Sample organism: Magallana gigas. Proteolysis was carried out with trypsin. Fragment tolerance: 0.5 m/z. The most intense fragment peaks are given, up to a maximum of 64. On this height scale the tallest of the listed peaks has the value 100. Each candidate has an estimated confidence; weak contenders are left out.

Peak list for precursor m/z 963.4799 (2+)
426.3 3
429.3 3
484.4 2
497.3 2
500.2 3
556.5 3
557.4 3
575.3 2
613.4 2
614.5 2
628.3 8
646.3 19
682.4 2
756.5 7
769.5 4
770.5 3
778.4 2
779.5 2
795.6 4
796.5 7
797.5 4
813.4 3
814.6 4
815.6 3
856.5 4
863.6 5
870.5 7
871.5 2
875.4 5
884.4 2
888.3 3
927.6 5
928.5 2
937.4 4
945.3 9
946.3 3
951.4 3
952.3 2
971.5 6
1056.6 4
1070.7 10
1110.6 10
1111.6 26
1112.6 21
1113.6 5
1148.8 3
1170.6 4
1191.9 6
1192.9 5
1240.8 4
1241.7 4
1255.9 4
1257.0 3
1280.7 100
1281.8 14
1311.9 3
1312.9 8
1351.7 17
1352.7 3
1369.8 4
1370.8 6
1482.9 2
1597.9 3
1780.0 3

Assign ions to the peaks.
756.5 y6; 870.5 y7 +N; 971.5 y8 +T; 1070.7 y9 +V; 1280.7 y11 +PI; 1351.7 y12 +A; 1482.9 y13 +M; 1597.9 y14 +D; 863.6 y15++ +Q; 575.3 b5; 646.3 b6 +A; 856.5 b8 +PI; 1056.6 b10 +VT; 1170.6 b11 +N; 1780.0 b16; 426.3 b4-H2O; 557.4 b5-H2O; 628.3 b6-H2O; 927.6 a9; 871.5 y7 13C; 1281.8 y11 13C; 1352.7 y12 13C

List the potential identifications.
1. SLQDMAPIVTNPYMAFK (confidence 99%)